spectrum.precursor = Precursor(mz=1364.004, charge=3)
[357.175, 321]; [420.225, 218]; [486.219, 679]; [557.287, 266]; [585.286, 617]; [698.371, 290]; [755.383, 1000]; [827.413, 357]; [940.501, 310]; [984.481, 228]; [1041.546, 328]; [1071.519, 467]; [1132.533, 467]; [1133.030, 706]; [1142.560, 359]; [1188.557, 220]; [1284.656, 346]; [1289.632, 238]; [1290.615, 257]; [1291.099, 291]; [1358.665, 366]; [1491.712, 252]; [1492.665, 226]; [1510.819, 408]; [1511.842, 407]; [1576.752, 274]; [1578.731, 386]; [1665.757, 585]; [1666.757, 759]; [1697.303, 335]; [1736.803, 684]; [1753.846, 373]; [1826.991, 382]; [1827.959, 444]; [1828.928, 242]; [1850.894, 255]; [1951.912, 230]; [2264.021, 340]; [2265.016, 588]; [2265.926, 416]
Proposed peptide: DLQEVIELTKDLLSTQPSETLASSDSFASTQPTHSWK - firm
Chemical formula: C178H281N45O65
Monoisotopic mass: 4089.0066 Da
Bond coverage: 21 of 36
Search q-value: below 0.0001
From protein: Survival of motor neuron-related-splicing factor 30 (Smndc1, Q8BGT7)
Measured neutral mass: 4088.990 Da
Ion assignments: 420.225 is y3; 557.287 is y4; 755.383 is y6; 984.481 is y8; 1071.519 is y9; 1142.560 is y10; 1289.632 is y11; 1491.712 is y13; 1578.731 is y14; 1665.757 is y15; 1736.803 is y16; 2264.021 is y21; 1132.533 is y21^2; 1290.615 is y24^2; 357.175 is b3; 486.219 is b4; 585.286 is b5; 698.371 is b6; 827.413 is b7; 940.501 is b8; 1041.546 is b9; 1284.656 is b11; 1510.819 is b13; 1826.991 is b16; 1358.665 is y12-H2O; 1133.030 is y21^2 iso1; 1666.757 is y15 iso1; 2265.016 is y21 iso1

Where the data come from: The sample is from Mus musculus. Sample details: material: nuclear extract; extract: GFP-trap immunoprecipitate. Protease: trypsin. Fragment spectra were generated by HCD and measured on Q Exactive HF-X.